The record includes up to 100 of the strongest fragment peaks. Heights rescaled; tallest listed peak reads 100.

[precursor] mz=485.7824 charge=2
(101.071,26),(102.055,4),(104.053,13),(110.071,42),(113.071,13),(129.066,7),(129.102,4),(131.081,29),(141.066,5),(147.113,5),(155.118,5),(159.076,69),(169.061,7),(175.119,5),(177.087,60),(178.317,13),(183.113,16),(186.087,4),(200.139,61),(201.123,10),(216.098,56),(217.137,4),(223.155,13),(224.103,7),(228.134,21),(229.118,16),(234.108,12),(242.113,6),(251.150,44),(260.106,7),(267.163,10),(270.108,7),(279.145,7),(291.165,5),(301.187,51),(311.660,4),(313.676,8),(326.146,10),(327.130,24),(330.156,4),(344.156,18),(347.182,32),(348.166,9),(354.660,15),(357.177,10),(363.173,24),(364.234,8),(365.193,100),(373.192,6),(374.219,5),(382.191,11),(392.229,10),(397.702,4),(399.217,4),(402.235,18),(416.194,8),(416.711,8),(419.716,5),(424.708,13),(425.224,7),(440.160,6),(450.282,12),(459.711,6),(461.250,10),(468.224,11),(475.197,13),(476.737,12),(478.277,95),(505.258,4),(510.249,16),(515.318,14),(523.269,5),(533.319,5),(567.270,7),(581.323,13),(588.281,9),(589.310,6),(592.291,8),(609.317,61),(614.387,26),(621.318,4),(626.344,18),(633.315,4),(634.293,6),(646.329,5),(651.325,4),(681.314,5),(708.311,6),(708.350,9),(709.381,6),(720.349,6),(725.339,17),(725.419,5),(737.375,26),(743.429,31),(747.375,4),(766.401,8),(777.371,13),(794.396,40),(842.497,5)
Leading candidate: GAVEVITPGK
Probability: 99%
Modified residues: none | Chemical formula: C43H75N11O14 | Error: +0.8 ppm | Explained intensity: 18% | Cleavages seen: 7 of 9 | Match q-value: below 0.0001
Matched peaks: 147.113 [y1]; 301.187 [y3]; 402.235 [y4]; 515.318 [y5]; 614.387 [y6]; 743.429 [y7]; 842.497 [y8]; 129.066 [b2]; 228.134 [b3]; 357.177 [b4]; 129.102 [y1-H2O]; 725.419 [y7-H2O]; 101.071 [a2]; 200.139 [a3]; 102.055 [immonium E]

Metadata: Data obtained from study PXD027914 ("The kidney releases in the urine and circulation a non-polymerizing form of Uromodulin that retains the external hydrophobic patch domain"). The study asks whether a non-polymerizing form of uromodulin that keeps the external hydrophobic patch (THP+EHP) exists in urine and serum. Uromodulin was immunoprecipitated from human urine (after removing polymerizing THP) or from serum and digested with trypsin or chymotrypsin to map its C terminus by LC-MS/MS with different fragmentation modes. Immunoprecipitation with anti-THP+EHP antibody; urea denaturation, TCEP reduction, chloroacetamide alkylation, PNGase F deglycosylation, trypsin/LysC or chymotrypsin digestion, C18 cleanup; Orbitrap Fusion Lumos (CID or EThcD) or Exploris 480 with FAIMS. The sample: organism: Homo sapiens; method: Orbitrap Fusion Lumos, trypsin digest, EThcD. Proteins were cut into peptides with trypsin. Spectra were acquired by HCD fragmentation.